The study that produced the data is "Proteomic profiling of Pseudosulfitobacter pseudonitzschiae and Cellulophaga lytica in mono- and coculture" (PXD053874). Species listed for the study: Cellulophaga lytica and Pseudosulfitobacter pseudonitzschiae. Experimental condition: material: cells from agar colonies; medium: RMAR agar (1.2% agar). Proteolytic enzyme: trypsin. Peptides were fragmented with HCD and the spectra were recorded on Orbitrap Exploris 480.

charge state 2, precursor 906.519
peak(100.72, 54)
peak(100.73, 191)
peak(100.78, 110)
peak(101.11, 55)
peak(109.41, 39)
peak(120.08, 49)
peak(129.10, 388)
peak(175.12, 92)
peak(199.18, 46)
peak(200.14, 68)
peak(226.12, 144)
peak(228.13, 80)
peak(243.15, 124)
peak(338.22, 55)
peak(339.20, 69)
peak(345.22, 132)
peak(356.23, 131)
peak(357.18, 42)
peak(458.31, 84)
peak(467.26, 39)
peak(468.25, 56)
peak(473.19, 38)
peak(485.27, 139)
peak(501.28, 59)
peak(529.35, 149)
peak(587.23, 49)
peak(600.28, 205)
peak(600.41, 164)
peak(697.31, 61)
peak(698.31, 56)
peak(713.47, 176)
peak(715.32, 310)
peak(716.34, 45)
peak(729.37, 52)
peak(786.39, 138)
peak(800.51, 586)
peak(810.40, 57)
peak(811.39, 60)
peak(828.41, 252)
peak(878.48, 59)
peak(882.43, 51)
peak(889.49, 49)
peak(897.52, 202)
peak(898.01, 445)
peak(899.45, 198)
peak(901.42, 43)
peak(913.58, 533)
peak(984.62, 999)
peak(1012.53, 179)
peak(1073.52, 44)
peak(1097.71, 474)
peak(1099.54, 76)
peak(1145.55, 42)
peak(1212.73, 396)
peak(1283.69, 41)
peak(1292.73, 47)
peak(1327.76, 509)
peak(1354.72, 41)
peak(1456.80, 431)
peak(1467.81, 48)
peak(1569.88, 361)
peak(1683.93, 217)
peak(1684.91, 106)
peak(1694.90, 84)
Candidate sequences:
1. KNLEDDIALSLAALGIR | 0.99
Elemental formula: C79H138N22O26 | Share of listed intensity explained: 79% | Cleavages seen: 14 of 16 | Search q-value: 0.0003 | From protein: Cell division protein FtsK/SpoIIIE (Celly_3034, F0RDA9) | Species: Cellulophaga lytica | Order taken from the database: L11-A12, G15-I16
Ions assigned:
984.62  y10
800.51  y8
913.58  y9
1327.76  y13
1097.71  y11
898.01  precursor-NH3++
1456.80  y14
1212.73  y12
1569.88  y15
715.32  b6
828.41  b7
1683.93  y16
897.52  precursor-H2O++
899.45  b8
1012.53  b9
713.47  y7
529.35  y5
226.12  b2-NH3
485.27  b4
345.22  y3
356.23  b3
243.15  b2
175.12  y1
458.31  y4
228.13  internal-NL
339.20  b3-NH3
200.14  internal-NL-CO
697.31  b6-H2O
811.39  b7-NH3
810.40  b7-H2O
698.31  b6-NH3
468.25  b4-NH3
338.22  b3-H2O
101.11  a1
882.43  b8-NH3
1467.81  b14
357.18  internal-NLE
1354.72  b13
1283.69  b12
467.26  b4-H2O
473.19  internal-LEDD